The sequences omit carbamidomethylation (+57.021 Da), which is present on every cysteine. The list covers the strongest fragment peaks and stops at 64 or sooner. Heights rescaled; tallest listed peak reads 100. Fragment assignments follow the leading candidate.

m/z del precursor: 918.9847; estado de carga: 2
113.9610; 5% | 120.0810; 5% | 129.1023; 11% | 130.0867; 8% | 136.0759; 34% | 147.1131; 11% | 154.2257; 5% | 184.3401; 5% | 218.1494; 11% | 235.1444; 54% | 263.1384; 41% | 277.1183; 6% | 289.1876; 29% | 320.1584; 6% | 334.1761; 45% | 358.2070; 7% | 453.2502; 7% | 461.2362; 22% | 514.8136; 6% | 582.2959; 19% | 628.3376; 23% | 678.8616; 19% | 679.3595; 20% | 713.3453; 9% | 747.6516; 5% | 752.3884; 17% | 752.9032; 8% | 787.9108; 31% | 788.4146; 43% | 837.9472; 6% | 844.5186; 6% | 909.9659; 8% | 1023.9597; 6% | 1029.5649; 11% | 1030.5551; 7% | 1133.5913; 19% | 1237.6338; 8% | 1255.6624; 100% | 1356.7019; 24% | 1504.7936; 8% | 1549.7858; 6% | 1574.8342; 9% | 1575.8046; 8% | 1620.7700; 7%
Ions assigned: 147.1131 (y1) | 218.1494 (y2) | 289.1876 (y3) | 461.2362 (y5) | 1029.5649 (y10) | 1255.6624 (y12) | 628.3376 (y12^2) | 1356.7019 (y13) | 678.8616 (y13^2) | 752.3884 (y14^2) | 1574.8342 (y15) | 787.9108 (y15^2) | 263.1384 (b2) | 334.1761 (b3) | 582.2959 (b5) | 129.1023 (y1-H2O) | 130.0867 (y1-NH3) | 235.1444 (a2) | 909.9659 (parent-H2O^2) | 320.1584 (int AFT) | 120.0810 (immonium F) | 136.0759 (immonium Y) | 679.3595 (y13^2 13C) | 788.4146 (y15^2 13C)
Top hit: YVAFTPEGERLIGDAAK (high)
Calculated mass: 1835.9418 Da | Mass error: +7.1 ppm | From protein: Endoplasmic reticulum chaperone BiP (HSPA5, P11021) | Residues: 65-81

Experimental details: Sample from Homo sapiens. Experimental condition: method: Q Exactive, LC-MS/MS. Fragmentation | HCD.